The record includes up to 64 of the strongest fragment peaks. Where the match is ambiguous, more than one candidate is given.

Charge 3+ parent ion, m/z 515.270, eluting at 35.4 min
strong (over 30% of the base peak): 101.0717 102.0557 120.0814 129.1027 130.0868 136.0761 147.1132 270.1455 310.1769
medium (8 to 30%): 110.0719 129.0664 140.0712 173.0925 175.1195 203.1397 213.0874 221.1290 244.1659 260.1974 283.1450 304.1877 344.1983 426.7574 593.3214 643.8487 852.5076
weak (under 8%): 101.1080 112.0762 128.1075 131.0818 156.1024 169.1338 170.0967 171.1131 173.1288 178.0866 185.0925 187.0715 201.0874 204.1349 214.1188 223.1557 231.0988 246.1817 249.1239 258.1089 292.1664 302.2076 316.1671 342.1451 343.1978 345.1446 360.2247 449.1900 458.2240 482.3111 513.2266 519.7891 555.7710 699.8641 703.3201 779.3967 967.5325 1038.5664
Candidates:
1. GAETFADHREGILK	high, 99%
Mods: none
Molecular formula: C67H106N20O22
Theoretical neutral mass: 1542.7791 Da
Measured neutral mass: 1542.788 Da
Order taken from the database: G1-A2, H8-I12
Annotated peaks:
* 147.1132 = y1
* 260.1974 = y2
* 852.5076 = y7
* 426.7574 = y7++
* 967.5325 = y8
* 1038.5664 = y9
* 519.7891 = y9++
* 593.3214 = y10++
* 643.8487 = y11++
* 129.0664 = b2
* 258.1089 = b3
* 129.1027 = y1-H2O
* 130.0868 = y1-NH3
* 101.0717 = a2
* 101.1080 = immonium K
* 102.0557 = immonium E
* 110.0719 = immonium H
* 120.0814 = immonium F

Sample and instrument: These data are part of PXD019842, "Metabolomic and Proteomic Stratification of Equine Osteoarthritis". organism=Equus caballus. The proteins were cleaved with trypsin. The measurements were made on Q Exactive.